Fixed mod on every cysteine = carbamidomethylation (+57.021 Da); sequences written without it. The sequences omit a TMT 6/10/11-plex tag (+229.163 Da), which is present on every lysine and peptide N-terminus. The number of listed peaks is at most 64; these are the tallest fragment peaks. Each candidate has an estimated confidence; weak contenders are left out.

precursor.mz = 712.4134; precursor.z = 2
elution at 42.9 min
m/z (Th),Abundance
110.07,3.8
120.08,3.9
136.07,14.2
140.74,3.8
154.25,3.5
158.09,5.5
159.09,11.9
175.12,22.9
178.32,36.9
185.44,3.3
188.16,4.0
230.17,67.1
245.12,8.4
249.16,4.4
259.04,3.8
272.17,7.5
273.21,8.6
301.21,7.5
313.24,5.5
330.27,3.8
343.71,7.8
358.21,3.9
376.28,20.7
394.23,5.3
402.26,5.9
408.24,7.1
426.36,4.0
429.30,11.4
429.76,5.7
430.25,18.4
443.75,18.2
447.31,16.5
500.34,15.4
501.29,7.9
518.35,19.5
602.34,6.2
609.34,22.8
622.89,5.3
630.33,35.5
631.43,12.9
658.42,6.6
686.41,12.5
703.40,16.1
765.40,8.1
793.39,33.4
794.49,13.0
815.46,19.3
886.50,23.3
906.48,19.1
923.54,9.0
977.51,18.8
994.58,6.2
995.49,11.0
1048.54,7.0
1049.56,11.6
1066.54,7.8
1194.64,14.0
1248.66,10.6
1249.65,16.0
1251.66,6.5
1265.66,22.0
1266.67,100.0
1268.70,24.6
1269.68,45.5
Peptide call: AEAEYIAAK (confidence 0.99)
PTMs: only the fixed ones; Chemical formula: C59[13C]8H108N12[15N]2O19; Monoisotopic mass: 1422.8124 Da; Share of listed intensity explained: 42%; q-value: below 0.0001; From protein: RAB6-interacting golgin (GORAB, Q5T7V8); Protein's organism: Homo sapiens; Observed mass: 1422.812 Da; Order taken from the database: none
Assignments: 136.07: imm. Y, 230.17: cleaved tag, 273.21: a1+, 301.21: b1+, 376.28: y1+, 402.26: a2+, 429.30: y2-H2O+, 430.25: b2+, 447.31: y2+, 500.34: y3-H2O+, 501.29: b3+, 518.35: y3+, 602.34: a4+, 630.33: b4+, 631.43: y4+, 703.40: prec-H2O++, 765.40: a5+, 793.39: b5+, 794.49: y5+, 906.48: b6+, 923.54: y6+, 977.51: b7+, 994.58: y7+, 1048.54: b8+

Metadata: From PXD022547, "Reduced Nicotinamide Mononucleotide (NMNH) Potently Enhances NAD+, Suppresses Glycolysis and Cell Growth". The sample was obtained from Homo sapiens. The sample was digested using trypsin. Spectra were recorded on Orbitrap Fusion Lumos using HCD fragmentation.